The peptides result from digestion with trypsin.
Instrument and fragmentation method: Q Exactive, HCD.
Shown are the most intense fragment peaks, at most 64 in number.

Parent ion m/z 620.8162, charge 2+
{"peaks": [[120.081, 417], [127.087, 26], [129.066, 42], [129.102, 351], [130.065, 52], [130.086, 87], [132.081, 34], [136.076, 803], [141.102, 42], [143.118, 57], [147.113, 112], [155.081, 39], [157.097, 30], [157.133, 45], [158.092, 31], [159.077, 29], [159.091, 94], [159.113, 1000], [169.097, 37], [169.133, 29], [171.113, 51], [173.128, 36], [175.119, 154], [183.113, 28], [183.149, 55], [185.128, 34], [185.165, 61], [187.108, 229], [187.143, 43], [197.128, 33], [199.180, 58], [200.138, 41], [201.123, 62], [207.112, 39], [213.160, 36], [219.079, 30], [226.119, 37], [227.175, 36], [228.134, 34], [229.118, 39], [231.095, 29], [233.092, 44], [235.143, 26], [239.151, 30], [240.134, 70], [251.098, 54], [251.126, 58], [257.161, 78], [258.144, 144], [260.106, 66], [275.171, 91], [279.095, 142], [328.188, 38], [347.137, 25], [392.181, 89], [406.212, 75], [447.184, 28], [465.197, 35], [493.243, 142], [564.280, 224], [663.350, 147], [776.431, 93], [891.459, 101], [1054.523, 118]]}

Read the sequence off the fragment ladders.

The 2+ precursor ion, m/z 620.8162, has neutral mass 1239.618 Da.

y ions read from the C-terminal end; the starting point is water plus a proton (19.018):
y1 147.113: +128.095 = K
y2 275.171: +128.058 = Q
y3 406.212: +131.041 = M
y4 493.243: +87.031 = S
y5 564.280: +71.037 = A
y6 663.350: +99.070 = V
y7 776.431: +113.081 = L/I
y8 891.459: +115.028 = D
y9 1054.523: +163.064 = Y
Subtract the last y ion from the whole peptide (MH+): 186.10 = maybe S + V; order not shown

Take a proton (1.007) as the start and read the b series from the N-terminus:
b2 187.108: +186.101 = maybe S + V; order not shown
b4 465.197: +278.089 = maybe D + Y, or F + M, or M + M(+15.99); order not shown

Sequence with mass gaps: <186.101>YDLVASMQK. I and L are not distinguished.

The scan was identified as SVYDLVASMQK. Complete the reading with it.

The gap of 186.101 is SV, calculated 186.100.
Whole peptide: calculated 1239.617 Da, measured 1239.618.

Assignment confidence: 99%
Fragment ions:
  129.102 y1-18
  130.086 y1-17
  136.076 Y immonium
  143.118 int VA-28
  147.113 y1
  159.077 int AS
  159.113 a2
  169.097 b2-18
  171.113 int VA
  185.165 int LV-28
  187.108 b2
  201.123 int DL-28
  213.160 int LV
  219.079 int SM
  229.118 int DL
  257.161 y2-18
  258.144 y2-17
  260.106 int MQ
  275.171 y2
  279.095 int YD
  328.188 int DLV
  347.137 int SMQ
  392.181 int YDL
  406.212 y3
  447.184 b4-18
  465.197 b4
  493.243 y4
  564.280 y5
  663.350 y6
  776.431 y7
  891.459 y8
  1054.523 y9